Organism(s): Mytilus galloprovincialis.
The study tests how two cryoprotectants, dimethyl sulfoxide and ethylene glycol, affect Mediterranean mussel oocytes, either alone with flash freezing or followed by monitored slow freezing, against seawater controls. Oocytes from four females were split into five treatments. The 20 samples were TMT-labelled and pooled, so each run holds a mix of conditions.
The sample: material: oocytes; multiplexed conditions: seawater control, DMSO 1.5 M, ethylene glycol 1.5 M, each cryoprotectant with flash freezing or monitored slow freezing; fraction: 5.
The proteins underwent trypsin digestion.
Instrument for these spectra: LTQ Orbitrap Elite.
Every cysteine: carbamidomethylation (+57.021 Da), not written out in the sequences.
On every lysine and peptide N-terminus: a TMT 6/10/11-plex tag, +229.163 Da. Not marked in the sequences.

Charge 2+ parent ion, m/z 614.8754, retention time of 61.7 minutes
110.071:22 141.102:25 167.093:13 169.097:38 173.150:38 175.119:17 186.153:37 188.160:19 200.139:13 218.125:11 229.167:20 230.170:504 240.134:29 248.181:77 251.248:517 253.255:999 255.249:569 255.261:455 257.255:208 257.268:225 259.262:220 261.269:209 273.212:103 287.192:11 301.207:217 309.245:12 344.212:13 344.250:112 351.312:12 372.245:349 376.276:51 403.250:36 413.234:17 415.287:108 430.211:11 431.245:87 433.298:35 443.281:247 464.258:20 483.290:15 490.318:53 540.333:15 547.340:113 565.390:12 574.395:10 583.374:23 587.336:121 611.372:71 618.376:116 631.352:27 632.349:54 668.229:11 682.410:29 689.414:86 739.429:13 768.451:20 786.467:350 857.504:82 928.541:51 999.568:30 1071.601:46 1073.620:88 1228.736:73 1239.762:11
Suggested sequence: AAAPAAGGGK
How sure: 0.99
Elemental formula: C48[13C]8H95N13[15N]2O15; Theoretical neutral mass: 1227.7341 Da; Bonds covered: 9 of 9; Observed mass: 1227.736 Da; Residues whose order the peaks leave open: none
Fragment matches:
mz,ion
230.170,intact tag
240.134,internal-AAP
273.212,a1
301.207,b1
344.250,a2
372.245,b2
376.276,y1
415.287,a3
433.298,y2
443.281,b3
490.318,y3
540.333,b4
547.340,y4
583.374,a5
611.372,b5
618.376,y5
682.410,b6
689.414,y6
739.429,b7
786.467,y7
857.504,y8
928.541,y9
1228.736,precursor